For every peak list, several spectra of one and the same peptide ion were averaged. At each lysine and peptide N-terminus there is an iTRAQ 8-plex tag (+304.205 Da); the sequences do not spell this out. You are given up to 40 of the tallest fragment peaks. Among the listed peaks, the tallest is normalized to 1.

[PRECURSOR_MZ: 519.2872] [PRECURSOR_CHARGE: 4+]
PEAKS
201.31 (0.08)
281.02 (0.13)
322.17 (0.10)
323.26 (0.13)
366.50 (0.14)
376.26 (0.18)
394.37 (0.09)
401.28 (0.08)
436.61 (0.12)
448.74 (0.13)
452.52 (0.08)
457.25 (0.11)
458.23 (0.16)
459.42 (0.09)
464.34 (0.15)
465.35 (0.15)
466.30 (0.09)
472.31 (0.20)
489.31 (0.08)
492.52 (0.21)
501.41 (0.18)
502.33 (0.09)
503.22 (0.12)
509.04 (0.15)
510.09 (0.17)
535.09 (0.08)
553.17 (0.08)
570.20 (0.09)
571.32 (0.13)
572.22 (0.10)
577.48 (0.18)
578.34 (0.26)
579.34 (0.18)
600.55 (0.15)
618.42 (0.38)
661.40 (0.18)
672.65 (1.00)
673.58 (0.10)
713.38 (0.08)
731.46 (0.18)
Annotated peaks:
y3 +LIR	401.28
y3 2+	201.31
y4 +A	472.31
y9 2+	458.23
y13 2+	672.65
b1 +A	376.26
b2 +I	489.31
b3 +E	618.42
b4 +L	731.46
b4-H2O	713.38
Top candidate: AIELPNAM[Oxidation]ENAGAALIR (firm)
Modified residues: oxidation on M8 | Intensity explained: 38% | From protein: Chaperonin 60 subunit alpha 1, chloroplastic (CPN60A1, P21238)

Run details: Derived from Arabidopsis thaliana. The spectra were recorded with CID fragmentation. Expect fragment mass errors of up to 0.5 m/z.